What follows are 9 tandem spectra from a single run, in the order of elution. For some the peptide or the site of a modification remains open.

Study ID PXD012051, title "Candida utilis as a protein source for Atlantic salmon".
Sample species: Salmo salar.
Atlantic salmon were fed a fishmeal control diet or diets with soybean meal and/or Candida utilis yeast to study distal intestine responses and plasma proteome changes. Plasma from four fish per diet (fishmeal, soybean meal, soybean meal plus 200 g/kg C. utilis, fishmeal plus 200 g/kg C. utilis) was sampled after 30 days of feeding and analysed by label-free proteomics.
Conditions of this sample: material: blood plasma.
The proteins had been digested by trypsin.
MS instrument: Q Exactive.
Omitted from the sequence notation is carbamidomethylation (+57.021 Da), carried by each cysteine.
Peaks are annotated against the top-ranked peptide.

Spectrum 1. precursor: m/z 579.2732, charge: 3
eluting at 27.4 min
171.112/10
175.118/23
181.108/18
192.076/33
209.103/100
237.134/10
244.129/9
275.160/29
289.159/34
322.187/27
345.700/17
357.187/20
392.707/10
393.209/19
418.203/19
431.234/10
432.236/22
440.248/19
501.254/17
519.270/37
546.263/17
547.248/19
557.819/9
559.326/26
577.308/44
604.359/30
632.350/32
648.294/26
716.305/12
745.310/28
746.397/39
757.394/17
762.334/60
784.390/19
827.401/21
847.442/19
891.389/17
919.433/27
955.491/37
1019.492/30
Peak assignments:
ion	m/z
y4	559.326
y8	1019.492
b2	209.103
b3	322.187
y6-CH4SO	757.394
y8-CH4SO	955.491
a2	181.108
Top candidate: AHISFCPTM[Oxidation]DQQRK at M+1
Confidence: 0.75

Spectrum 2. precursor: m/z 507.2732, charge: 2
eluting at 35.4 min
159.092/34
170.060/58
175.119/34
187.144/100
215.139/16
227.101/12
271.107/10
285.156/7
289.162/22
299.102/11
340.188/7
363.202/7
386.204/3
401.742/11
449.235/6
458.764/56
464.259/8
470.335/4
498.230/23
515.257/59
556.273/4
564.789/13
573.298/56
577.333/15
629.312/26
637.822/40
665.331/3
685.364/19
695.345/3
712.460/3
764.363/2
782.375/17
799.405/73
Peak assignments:
ion	m/z
y1	175.119
y2	289.162
y4	515.257
y6	685.364
y7	799.405
b2	215.139
b4	386.204
y4-NH3	498.230
y7-NH3	782.375
a2	187.144
internal-PE	227.101
internal-ING	285.156
internal-LPE	340.188
Top candidate: TINGLPENR
Confidence: 0.99
Matched intensity: 52%; Backbone bonds with an ion: 6 of 8; Organism: Salmo salar; Cleavage: one end was not made by the enzyme; Stretches of unproven order: T1-I2, P6-E7

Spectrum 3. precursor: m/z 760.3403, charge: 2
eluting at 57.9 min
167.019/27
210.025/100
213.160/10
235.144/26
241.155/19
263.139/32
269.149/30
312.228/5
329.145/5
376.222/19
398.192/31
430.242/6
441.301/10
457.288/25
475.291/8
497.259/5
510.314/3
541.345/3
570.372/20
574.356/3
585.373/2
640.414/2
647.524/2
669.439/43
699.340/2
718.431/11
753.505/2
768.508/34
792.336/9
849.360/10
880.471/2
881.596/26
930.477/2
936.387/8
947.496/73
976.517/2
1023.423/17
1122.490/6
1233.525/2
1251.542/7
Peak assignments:
ion	m/z
y7	792.336
y8	849.360
y9	936.387
y10	1023.423
y11	1122.490
y12	1251.542
b2	269.149
b3	398.192
b4	497.259
y12-H2O	1233.525
a2	241.155
internal-SSGP	329.145
Top candidate: [Delta:H(2)C(2)]-IEEVSSGPGCEAMK
Confidence: 0.35

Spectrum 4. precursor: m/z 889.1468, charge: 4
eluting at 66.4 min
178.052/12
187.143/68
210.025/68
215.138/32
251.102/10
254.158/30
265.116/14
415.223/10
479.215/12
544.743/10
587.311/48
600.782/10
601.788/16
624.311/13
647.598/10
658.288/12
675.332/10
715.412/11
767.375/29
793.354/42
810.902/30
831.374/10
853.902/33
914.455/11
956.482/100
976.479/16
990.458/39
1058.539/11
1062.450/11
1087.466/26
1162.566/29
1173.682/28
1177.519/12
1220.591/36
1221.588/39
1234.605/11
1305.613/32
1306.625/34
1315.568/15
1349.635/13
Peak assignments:
ion	m/z
y5	587.311
y6	715.412
y8	976.479
y9	1162.566
y13^2	767.375
b2	254.158
b7	793.354
b9	1087.466
b10^2	600.782
b11	1315.568
b11^2	658.288
Top candidate: RPHETGDYMLDCVCLGN[Deamidated]GKGEWTCKPVSER at M+1
Confidence: 0.85
Matched intensity: 27%; Backbone bonds with an ion: 10 of 29; Stretches of unproven order: R1-P2, H3-D7, Y8-M9, C12-N17, G18-E21, T23-C24, P26-R30

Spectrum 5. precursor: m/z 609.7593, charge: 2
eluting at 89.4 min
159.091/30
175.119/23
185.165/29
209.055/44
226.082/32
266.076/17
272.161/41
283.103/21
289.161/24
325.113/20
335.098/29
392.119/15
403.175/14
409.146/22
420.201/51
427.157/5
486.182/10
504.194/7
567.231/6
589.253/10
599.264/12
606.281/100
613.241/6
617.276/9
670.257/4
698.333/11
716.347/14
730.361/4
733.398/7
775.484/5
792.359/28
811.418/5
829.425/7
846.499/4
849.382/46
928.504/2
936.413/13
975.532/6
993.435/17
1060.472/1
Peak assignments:
ion	m/z
y1	175.119
y2	289.161
y3	420.201
y4	606.281
y5	792.359
y6	849.382
y7	936.413
y8	993.435
b2	226.082
b3	283.103
b5	427.157
b6	613.241
y3-NH3	403.175
y4-NH3	589.253
b2-NH3	209.055
b3-NH3	266.076
b5-H2O	409.146
imm. W	159.091
Top candidate: QD[Dehydrated]GSGWWMNR
Confidence: 0.90
Matched intensity: 67%; Backbone bonds with an ion: 8 of 9; Stretches of unproven order: Q1-D2

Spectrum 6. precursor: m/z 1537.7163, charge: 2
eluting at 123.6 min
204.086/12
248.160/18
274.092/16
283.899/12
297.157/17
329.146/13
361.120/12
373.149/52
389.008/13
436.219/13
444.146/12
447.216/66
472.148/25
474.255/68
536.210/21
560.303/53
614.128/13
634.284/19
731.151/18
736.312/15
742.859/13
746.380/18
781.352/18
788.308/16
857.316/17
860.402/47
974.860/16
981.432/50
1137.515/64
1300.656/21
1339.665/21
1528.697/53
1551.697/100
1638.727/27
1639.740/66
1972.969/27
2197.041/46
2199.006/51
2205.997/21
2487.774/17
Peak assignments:
ion	m/z
y2	248.160
y4	474.255
y5	634.284
y6	781.352
y8	981.432
y10	1137.515
y13	1528.697
y19	2197.041
b3	329.146
b4-NH3	472.148
b7-NH3	860.402
internal-QPA	297.157
internal-AEC	361.120
Top candidate: QAECLKFPQPAQFIYDGVAEFCPETK at M+1
Confidence: 0.80
Alternative assignments: Q[Deamidated]AECLKFPQPAQFIYDGVAEFCPETK - 0.05
A deamidated peptide is hard to tell from a heavier isotope of the unmodified one.
Organism: Salmo salar

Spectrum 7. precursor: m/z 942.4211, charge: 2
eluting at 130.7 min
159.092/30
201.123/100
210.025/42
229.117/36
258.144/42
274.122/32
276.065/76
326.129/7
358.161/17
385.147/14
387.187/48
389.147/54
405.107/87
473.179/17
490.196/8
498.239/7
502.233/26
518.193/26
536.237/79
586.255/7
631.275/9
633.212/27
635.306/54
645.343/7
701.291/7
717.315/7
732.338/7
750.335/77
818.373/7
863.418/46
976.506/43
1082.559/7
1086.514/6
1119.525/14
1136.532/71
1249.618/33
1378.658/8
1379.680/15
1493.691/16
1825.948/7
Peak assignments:
ion	m/z
y4	536.237
y5	635.306
y6	750.335
y7	863.418
y8	976.506
y9	1136.532
y10	1249.618
y11	1378.658
y12	1493.691
b2	229.117
b3	389.147
b5	633.212
y2-H2O	258.144
y3-H2O	387.187
a2	201.123
internal-LC	274.122
internal-CD	276.065
internal-DEL	358.161
internal-CDE	405.107
internal-CLID	502.233
internal-LCDE	518.193
Top candidate: DLCDELCLIDVMEEK at M+2
Confidence: 0.99
Matched intensity: 82%; Backbone bonds with an ion: 10 of 14; Organism: Salmo salar; Stretches of unproven order: D1-L2, M12-K15

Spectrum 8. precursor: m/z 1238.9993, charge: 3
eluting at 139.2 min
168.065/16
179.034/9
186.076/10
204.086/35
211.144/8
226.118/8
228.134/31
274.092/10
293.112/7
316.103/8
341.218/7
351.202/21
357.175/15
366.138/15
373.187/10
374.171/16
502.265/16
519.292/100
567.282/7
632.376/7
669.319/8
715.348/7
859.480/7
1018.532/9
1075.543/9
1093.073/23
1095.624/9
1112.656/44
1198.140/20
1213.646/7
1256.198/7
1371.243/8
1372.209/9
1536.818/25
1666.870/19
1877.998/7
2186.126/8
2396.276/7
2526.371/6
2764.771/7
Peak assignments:
ion	m/z
y3	351.202
y5	519.292
y6	632.376
y14	1536.818
y19^2	1093.073
y21^2	1198.140
b2	228.134
b3	341.218
y5-NH3	502.265
y15-NH3	1666.870
b5-NH3	567.282
internal-LP	211.144
internal-PQ	226.118
internal-NLE	357.175
internal-FPQ	373.187
internal-PEF	374.171
Top candidate: LNLENFEITMLPIPEFKFPQVHSEVQIPAFGK at M+2
Confidence: 0.70
Alternative assignments: LNLEN[Deamidated]FEITMLPIPEFKFPQVHSEVQIPAFGK at M+1 - 0.20
A deamidated peptide is hard to tell from a heavier isotope of the unmodified one.
Organism: Salmo salar

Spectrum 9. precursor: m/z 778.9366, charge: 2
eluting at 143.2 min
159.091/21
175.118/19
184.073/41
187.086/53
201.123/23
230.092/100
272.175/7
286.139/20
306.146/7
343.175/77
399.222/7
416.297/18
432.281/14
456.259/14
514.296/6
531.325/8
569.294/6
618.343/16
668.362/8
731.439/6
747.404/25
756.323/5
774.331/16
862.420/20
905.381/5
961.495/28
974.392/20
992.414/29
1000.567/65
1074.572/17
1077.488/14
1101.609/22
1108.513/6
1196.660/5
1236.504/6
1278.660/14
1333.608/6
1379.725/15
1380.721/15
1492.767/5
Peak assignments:
ion	m/z
y4	432.281
y6	618.343
y10	1000.567
y11	1101.609
b1	230.092
b2	343.175
b3	456.259
internal-GEV	286.139
internal-LGEV	399.222
internal-PTALGE	569.294
imm. W	159.091
Top candidate: [Carbamyl]-WILTPTALGEVSVK
Confidence: 0.90
Matched intensity: 45%; Backbone bonds with an ion: 6 of 13; Stretches of unproven order: P5-L8, G9-E10, V11-K14